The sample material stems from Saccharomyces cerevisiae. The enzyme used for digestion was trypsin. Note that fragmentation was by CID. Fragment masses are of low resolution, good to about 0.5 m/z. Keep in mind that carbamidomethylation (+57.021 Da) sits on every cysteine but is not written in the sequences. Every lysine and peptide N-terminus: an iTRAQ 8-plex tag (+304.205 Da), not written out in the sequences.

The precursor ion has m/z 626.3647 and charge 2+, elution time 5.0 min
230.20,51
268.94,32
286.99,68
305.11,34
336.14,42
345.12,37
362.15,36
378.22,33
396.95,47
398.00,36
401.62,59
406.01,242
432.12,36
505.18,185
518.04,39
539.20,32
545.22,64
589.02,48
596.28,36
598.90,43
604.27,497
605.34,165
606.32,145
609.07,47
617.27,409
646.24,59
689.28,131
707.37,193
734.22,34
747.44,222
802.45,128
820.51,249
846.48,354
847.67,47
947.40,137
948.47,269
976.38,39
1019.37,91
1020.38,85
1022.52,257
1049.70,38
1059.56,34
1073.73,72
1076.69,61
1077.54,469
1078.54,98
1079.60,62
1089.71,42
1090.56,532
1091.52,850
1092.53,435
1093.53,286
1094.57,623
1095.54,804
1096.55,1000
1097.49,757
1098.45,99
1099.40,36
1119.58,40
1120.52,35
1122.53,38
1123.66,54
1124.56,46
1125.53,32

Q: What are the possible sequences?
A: TVTTLQER, 0.99

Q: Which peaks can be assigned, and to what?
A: 286.99: y2-NH3, 378.22: a1, 406.01: b1, 432.12: y3, 505.18: b2, 545.22: y4, 606.32: b3, 617.27: prec-H2O^2, 646.24: y5, 689.28: b4-H2O, 707.37: b4, 747.44: y6, 802.45: b5-H2O, 820.51: b5, 846.48: y7, 847.67: y7+i, 948.47: b6, 1059.56: b7-H2O, 1077.54: b7, 1078.54: b7+i

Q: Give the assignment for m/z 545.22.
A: Ion y4 is the peak at m/z 545.22: the last 4 residues (LQER), charge 1+.

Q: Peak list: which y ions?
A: y3, y4, y5, y6 and y7.